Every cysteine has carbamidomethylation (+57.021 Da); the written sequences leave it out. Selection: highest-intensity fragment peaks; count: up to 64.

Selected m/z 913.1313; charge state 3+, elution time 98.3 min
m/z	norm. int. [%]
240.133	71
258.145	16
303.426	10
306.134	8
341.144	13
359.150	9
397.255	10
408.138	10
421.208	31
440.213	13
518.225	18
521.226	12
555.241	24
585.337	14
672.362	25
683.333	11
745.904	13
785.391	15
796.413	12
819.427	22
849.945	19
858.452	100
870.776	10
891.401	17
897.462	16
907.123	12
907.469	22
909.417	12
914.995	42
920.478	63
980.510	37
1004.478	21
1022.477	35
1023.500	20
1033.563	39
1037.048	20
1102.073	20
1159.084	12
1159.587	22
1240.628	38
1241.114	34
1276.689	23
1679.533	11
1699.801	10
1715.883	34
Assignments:
240.133,b2-H2O
258.145,b2
341.144,internal PEN
397.255,y3
408.138,internal YDE
421.208,b3
440.213,internal PENV
518.225,b4-H2O
521.226,internal YDEL
555.241,internal PENVD
585.337,y5
672.362,y6
683.333,internal PENVDK
819.427,y7
849.945,y15-NH3 2+
858.452,y15 2+
891.401,b7-H2O
907.123,p-H2O 3+
907.469,p-NH3 3+
909.417,b7
914.995,y16 2+
920.478,y8
980.510,y17 2+
1004.478,b8-H2O
1022.477,b8
1033.563,y9
1037.048,y18 2+
1159.084,y20 2+
1159.587,y20 2+ 13C
1240.628,y21 2+
1276.689,y11
1715.883,y15
Best match: EKYDELMLPENVDKLTFSSTHLK
Conf.: very high, 99%
Runners-up: none in contention
Mods: none
Chemical formula: C122H193N29O40S
Calculated monoisotopic mass: 2736.3680 Da
Precursor error: +1.5 ppm
Explained intensity: 82%
Organism: Bacillus atrophaeus

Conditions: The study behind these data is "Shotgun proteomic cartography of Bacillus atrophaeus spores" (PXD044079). Species: Bacillus atrophaeus ATCC 9372. Recorded for this sample: strain: ATCC 9372; material: spores; extract: SDS-PAGE single band, trypsin digest. The protease here was trypsin. Which instrument? Q Exactive HF.